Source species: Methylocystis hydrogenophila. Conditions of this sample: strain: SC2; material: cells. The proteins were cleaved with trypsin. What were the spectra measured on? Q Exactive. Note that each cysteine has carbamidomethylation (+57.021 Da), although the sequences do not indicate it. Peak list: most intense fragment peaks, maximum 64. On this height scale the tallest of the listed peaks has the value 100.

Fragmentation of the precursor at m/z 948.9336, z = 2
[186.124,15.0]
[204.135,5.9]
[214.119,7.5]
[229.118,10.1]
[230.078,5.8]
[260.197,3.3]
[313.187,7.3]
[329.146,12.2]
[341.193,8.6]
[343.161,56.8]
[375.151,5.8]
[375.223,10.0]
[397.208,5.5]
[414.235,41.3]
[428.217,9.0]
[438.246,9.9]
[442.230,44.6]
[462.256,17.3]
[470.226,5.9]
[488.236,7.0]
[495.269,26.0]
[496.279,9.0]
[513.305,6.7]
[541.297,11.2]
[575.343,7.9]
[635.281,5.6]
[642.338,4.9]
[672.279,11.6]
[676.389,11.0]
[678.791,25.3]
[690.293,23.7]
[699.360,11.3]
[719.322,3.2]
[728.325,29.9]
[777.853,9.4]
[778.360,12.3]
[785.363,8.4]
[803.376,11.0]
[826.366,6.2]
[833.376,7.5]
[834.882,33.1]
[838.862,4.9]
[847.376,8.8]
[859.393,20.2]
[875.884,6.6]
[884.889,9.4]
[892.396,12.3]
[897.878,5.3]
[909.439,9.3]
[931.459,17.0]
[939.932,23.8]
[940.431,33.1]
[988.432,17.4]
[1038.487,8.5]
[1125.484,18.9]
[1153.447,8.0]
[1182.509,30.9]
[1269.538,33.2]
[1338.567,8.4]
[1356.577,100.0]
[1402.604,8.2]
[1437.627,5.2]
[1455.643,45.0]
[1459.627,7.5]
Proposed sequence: LDNVVSSGHECGFGPHGK - 0.99
Mods: only the fixed ones
Chemical formula: C80H121N25O27S
Precursor error: -3.1 ppm
Matched intensity: 82%
Backbone bonds with an ion: 17 of 17
Measured neutral mass: 1895.853 Da
Peaks accounted for: 204.135: y2; 341.193: y3; 438.246: y4; 495.269: y5; 642.338: y6; 699.360: y7; 859.393: y8; 988.432: y9; 1125.484: y10; 1182.509: y11; 1269.538: y12; 635.281: y12^2+; 1356.577: y13; 678.791: y13^2+; 1455.643: y14; 728.325: y14^2+; 777.853: y15^2+; 834.882: y16^2+; 892.396: y17^2+; 229.118: b2; 343.161: b3; 442.230: b4; 541.297: b5; 909.439: b9; 1038.487: b10; 1402.604: b13; 1459.627: b14; 847.376: b16^2+; 875.884: b17^2+; 186.124: y2-H2O; 1338.567: y13-H2O; 1437.627: y14-H2O; 719.322: y14-H2O^2+; 826.366: y16-NH3^2+; 838.862: b16-NH3^2+; 414.235: a4; 513.305: a5; 939.932: precursor-H2O^2+; 940.431: precursor-NH3^2+; 214.119: int. NV; 230.078: int. DN; 313.187: int. NVV; 329.146: int. DNV; 428.217: int. DNVV; 778.360: y15^2+ iso1